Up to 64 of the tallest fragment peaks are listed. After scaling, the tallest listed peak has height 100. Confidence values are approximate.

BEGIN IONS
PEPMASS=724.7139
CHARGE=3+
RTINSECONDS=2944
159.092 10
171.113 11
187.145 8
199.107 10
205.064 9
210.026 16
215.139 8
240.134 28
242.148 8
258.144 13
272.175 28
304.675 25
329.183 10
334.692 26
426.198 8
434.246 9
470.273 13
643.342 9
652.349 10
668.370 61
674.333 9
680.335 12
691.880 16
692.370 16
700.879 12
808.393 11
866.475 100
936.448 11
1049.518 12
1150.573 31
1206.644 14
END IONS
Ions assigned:
* 171.113 = AV internal
* 199.107 = TP internal
* 240.134 = b3-H2O
* 258.144 = b3
* 329.183 = b4
* 334.692 = y6++
* 470.273 = y4
* 643.342 = y13-H2O++
* 652.349 = y13++
* 668.370 = y6
* 691.880 = y14-H2O++
* 692.370 = y14-NH3++
* 700.879 = y14++
* 866.475 = y8
* 1206.644 = y12
Ranking:
1) GSLAEAVGSPPPAATPTPTPPTR (90%)
Chemical formula: C95H154N26O32
Monoisotopic mass: 2171.1222 Da
Explained intensity: 62%
Backbone bonds with an ion: 8 of 22
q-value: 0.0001
Species: Homo sapiens
Observed mass: 2171.120 Da

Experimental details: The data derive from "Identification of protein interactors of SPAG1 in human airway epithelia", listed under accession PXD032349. The sample under study is from Homo sapiens. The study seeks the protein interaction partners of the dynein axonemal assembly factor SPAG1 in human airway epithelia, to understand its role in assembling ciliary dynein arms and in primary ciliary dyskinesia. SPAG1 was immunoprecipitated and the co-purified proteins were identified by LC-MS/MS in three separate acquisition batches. enzyme=trypsin. The mass spectrometer used was Q Exactive HF, with HCD as the fragmentation method.